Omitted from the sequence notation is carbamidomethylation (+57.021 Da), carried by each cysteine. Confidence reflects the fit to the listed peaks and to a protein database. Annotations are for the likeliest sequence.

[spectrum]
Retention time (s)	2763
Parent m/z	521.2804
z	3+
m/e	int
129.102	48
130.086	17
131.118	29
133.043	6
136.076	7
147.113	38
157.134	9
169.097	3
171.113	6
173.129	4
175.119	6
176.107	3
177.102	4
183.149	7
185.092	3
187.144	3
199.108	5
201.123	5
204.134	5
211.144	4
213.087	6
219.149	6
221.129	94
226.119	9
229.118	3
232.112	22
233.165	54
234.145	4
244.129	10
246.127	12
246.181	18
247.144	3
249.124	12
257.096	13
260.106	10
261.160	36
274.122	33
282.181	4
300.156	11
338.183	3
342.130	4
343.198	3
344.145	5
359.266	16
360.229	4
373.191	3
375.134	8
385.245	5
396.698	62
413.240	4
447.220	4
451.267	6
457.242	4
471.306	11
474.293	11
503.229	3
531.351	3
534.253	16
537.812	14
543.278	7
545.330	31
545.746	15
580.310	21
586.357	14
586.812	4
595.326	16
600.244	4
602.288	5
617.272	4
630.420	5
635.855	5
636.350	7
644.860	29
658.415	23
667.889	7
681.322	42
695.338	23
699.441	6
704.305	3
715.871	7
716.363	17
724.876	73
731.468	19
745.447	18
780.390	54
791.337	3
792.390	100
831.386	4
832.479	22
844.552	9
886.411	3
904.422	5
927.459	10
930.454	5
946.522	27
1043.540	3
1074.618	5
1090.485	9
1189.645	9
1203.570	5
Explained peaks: 129.102 (y1-H2O); 130.086 (y1-NH3); 133.043 (immonium C(cam)); 147.113 (y1); 246.127 (a2); 246.181 (y2); 274.122 (b2); 300.156 (internal LAD); 343.198 (internal VDK); 359.266 (y3); 373.191 (b3); 375.134 (internal CVD); 457.242 (internal VDKN); 474.293 (y4); 503.229 (internal CVDK); 537.812 (y10^2); 545.330 (y5); 586.812 (y11-NH3^2); 595.326 (y11^2); 602.288 (b11^2); 635.855 (y12-H2O^2); 636.350 (y12-NH3^2); 644.860 (y12^2); 658.415 (y6); 715.871 (y13-H2O^2); 716.363 (y13-NH3^2); 724.876 (y13^2); 745.447 (y7); 832.479 (y8); 886.411 (b8-H2O); 904.422 (b8); 946.522 (y9); 1074.618 (y10); 1189.645 (y11); 1203.570 (b11)
Interpretation: ICVDKNSSLADLVK - very strong, 99%
Modified residues: only the fixed ones
Calculated mass: 1560.8181 Da
Explained intensity: 39%
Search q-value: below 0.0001
Species: Sulfurospirillum multivorans
Probable co-eluting peptide: TPITVIAISK (2+), giving 199.108 (b2); 234.145 (y2); 413.240 (b4); 531.351 (y5); 630.420 (y6); 731.468 (y7); 844.552 (y8)

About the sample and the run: Species listed for the study: Sulfurospirillum multivorans and Sulfurospirillum cavolei NBRC 109482. Proteomics of Sulfurospirillum multivorans and Sulfurospirillum cavolei to study fermentative hydrogen production. Cells were grown on pyruvate alone (fermentation) or pyruvate with fumarate as electron acceptor (respiration), and their proteomes were compared to identify the hydrogenase and enzymes involved in fermentation. Sample details: material: cells; extract: crude extract, short SDS gel cleanup. The protease used was trypsin. Spectra were recorded on Orbitrap Fusion using HCD fragmentation.